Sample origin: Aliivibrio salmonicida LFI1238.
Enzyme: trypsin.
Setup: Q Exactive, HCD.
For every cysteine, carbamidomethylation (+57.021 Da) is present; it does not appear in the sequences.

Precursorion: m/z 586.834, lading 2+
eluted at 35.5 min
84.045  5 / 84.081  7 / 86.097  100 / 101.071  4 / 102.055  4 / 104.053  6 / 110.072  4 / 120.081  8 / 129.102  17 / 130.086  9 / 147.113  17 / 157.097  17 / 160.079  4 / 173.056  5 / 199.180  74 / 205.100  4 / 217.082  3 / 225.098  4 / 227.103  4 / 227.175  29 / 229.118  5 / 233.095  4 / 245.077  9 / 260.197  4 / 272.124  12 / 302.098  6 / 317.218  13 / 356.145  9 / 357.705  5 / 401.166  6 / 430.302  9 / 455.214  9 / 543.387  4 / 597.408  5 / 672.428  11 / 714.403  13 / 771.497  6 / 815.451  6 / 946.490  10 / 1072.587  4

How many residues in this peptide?
Residues: 10.

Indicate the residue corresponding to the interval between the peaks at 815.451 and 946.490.
Difference 131.039, in line with methionine (M) (residue mass 131.040).

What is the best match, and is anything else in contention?
LIMTPEEVIK (0.95)

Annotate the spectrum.
imm. E-H2O (84.045); imm. K-NH3 (84.081); imm. L/I (86.097); imm. E (102.055); imm. M (104.053); y1-H2O (129.102); y1-NH3 (130.086); y1 (147.113); a2 (199.180); internal MT-CO (205.100); internal PE (227.103); b2 (227.175); internal EV (229.118); internal MT (233.095); y2 (260.197); internal PEE (356.145); y6(2+) (357.705); internal PEEV (455.214); y6 (714.403); y7 (815.451); y8 (946.490)
Further peaks fit a co-eluting peptide: VGDEVEIIGIK, charge 2, m/z 586.33; its peaks: b2 (157.097); b3 (272.124); y3 (317.218); b4 (401.166); y4 (430.302); y5 (543.387); y6 (672.428); y7 (771.497); y10 (1072.587)